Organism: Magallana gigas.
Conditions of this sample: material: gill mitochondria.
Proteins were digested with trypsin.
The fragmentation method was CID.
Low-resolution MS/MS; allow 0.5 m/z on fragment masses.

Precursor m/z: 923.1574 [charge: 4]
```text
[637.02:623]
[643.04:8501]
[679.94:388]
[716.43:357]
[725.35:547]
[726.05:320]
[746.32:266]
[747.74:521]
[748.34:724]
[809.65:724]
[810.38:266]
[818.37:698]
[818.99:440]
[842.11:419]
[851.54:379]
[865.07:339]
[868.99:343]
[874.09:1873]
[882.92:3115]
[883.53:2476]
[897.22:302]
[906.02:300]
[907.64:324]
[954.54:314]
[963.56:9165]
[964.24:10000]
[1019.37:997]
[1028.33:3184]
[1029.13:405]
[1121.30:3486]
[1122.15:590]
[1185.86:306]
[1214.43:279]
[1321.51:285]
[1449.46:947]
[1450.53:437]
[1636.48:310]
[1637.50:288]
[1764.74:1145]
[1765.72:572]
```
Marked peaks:
| m/z | ion |
|---|---|
| 963.56 | y16²⁺ |
| 643.04 | y16³⁺ |
| 1028.33 | y17²⁺ +E |
| 1121.30 | y18²⁺ +W |
| 1185.86 | y19²⁺ +E |
| 1214.43 | y20²⁺ +G |
| 897.22 | y22³⁺ +M[Oxidation]D |
| 1449.46 | b12 |
| 725.35 | b12²⁺ |
| 818.37 | b13²⁺ +W |
| 1764.74 | b14 +E |
| 882.92 | b14²⁺ |
| 906.02 | y15-H2O²⁺ |
| 954.54 | y16-H2O²⁺ |
| 874.09 | b14-H2O²⁺ |
| 1019.37 | y17-H2O²⁺ or y17-NH3²⁺ |
| 1450.53 | b12 13C |
| 1765.72 | b14 13C |
Call: KPDDWDDEM[Oxidation]DGEWEPPQIDNPEYKGEWKPK
Match confidence: about even, 60%
Neutral mass: 3688.600 Da